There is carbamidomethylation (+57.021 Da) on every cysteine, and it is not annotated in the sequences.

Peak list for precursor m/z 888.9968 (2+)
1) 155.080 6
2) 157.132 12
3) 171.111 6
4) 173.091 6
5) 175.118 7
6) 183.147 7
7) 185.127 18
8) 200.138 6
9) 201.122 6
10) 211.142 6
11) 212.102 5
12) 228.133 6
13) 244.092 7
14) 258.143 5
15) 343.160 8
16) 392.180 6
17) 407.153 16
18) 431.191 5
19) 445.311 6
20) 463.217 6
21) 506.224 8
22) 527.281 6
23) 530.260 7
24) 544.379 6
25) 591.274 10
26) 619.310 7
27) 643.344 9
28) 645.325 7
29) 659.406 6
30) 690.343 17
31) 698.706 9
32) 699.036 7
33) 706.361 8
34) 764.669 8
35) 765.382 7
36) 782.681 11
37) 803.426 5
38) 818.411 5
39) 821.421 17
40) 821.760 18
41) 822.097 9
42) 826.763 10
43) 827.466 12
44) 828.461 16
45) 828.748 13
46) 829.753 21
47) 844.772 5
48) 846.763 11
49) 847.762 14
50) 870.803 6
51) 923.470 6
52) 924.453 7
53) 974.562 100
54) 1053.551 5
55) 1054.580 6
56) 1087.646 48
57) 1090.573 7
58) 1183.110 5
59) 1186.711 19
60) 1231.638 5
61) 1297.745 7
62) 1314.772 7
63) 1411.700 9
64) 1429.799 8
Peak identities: 445.31 = y4 | 544.38 = y5 | 659.41 = y6 | 974.56 = y9 | 1087.65 = y10 | 1186.71 = y11 | 1314.77 = y12 | 1429.80 = y13 | 185.13 = b2 | 463.22 = b4 | 591.27 = b5 | 690.34 = b6 | 803.43 = b7 | 1297.75 = y12-NH3 | 157.13 = a2 | 171.11 = int. LG | 183.15 = int. LP-CO | 200.14 = int. QV-CO | 211.14 = int. LP | 228.13 = int. QV | 244.09 = int. DQ | 343.16 = int. DQV | 392.18 = int. LYD | 407.15 = int. YDQ | 431.19 = int. PAFD | 506.22 = int. YDQV | 530.26 = int. PAFDV | 643.34 = int. PAFDVL
Assignment: ALYDQVLPAFDVLGKK, almost certain
Modified residues: none | Monoisotopic mass: 1775.9822 Da | Error: -1.8 ppm

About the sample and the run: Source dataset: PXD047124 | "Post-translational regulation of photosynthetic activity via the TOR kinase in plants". Source species: Nicotiana benthamiana. The sample: material: leaf; treatment: AZD-8055 (TOR inhibitor); dose: 10 µM. Proteins were cut into peptides with trypsin. Instrument: Q Exactive; fragmentation: HCD.